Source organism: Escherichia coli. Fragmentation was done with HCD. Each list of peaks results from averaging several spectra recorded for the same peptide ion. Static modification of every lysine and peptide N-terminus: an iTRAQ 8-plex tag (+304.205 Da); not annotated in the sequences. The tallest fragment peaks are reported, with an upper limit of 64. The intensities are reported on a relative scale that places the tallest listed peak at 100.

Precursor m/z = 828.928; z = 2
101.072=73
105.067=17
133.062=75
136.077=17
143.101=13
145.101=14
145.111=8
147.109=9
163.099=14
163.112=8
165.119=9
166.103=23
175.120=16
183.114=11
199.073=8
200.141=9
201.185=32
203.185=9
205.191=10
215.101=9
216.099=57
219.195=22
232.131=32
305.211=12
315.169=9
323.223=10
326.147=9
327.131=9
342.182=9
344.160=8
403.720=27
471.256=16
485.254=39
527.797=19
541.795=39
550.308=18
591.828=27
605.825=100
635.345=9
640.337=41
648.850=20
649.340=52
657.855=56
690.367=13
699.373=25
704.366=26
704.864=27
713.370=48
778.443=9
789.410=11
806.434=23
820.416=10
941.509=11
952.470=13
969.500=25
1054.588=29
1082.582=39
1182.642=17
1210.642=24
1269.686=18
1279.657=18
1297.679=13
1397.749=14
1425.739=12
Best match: SREEYLQSQVN (prob. 0.99)
PTMs: only the fixed ones
Calculated monoisotopic mass: 1655.8422 Da
Share of listed intensity explained: 67%
Backbone bonds with an ion: 7 of 10
Peak annotations: 605.825 = b7++, 133.062 = y1, 101.072 = imm(Q), 216.099 = internal QS, 649.340 = b8++, 713.370 = b9++, 640.337 = b8-H2O++, 485.254 = b5++, 541.795 = b6++, 1082.582 = b6, 232.131 = y2, 1054.588 = a6, 704.864 = b9-NH3++, 704.366 = b9-H2O++, 969.500 = b5, 1210.642 = b7, 806.434 = b4, 1269.686 = a8, 1279.657 = b8-H2O, 1182.642 = a7, 136.077 = imm(Y), 1397.749 = a9, 952.470 = b5-NH3, 1297.679 = b8, 1425.739 = b9, 305.211 = intact tag, 941.509 = a5, 789.410 = b4-NH3, 820.416 = precursor-NH3++, 326.147 = internal QSQ-H2O, 215.101 = y2-NH3, 778.443 = a4, 315.169 = internal SQV, 342.182 = y3-H2O, 344.160 = internal QSQ